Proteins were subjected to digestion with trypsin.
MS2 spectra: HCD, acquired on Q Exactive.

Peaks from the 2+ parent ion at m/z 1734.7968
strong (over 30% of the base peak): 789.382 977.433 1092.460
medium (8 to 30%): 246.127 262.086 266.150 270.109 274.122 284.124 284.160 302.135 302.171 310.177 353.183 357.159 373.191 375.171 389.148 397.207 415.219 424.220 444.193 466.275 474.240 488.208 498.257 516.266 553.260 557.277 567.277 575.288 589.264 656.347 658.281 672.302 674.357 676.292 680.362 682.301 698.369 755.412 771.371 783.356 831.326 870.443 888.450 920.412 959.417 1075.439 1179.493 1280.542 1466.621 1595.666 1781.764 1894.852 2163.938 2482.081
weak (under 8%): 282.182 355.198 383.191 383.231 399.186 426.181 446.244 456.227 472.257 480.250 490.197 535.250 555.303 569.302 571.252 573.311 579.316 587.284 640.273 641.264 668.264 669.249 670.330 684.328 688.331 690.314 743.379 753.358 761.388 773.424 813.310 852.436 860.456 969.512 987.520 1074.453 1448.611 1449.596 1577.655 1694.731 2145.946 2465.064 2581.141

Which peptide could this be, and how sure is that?
DVSLTC(+57.02)LVVGFNPGDISVEWTSN(+0.98)GHTEENYK (99%)

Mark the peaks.
246.127: internal-C(+57.02)L-CO | 262.086: internal-TC(+57.02) | 270.109: internal-PGD | 274.122: internal-C(+57.02)L | 284.124: b3-H2O | 284.160: internal-SLT-H2O | 302.135: b3 | 302.171: internal-SLT | 310.177: y2 | 357.159: internal-LTC(+57.02)-H2O | 373.191: internal-C(+57.02)LV | 375.171: internal-LTC(+57.02) | 383.191: internal-PGDI | 397.207: b4-H2O | 415.219: b4 | 424.220: y3 | 472.257: internal-C(+57.02)LVV | 474.240: internal-TC(+57.02)LV | 490.197: internal-WTSN(+0.98) | 498.257: b5-H2O | 516.266: b5 | 535.250: y4-H2O | 553.260: y4 | 658.281: b6-H2O | 676.292: b6 | 682.301: y5 | 761.388: a7 | 771.371: b7-H2O | 783.356: y6 | 789.382: b7 | 860.456: a8 | 870.443: b8-H2O | 888.450: b8 | 920.412: y7 | 959.417: y8-H2O | 969.512: b9-H2O | 977.433: y8 | 987.520: b9 | 1074.453: y9-H2O | 1075.439: y9-NH3 | 1092.460: y9 | 1179.493: y10 | 1280.542: y11 | 1448.611: y12-H2O | 1449.596: y12-NH3 | 1466.621: y12 | 1577.655: y13-H2O | 1595.666: y13 | 1694.731: y14 | 1781.764: y15 | 1894.852: y16 | 2145.946: y19-H2O | 2163.938: y19 | 2465.064: y22-NH3 | 2482.081: y22 | 2581.141: y23

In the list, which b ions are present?
b3, b4, b5, b6, b7, b8 and b9.

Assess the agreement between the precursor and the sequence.
The m/z calculates to 1734.7986, so the error is -1.1 ppm.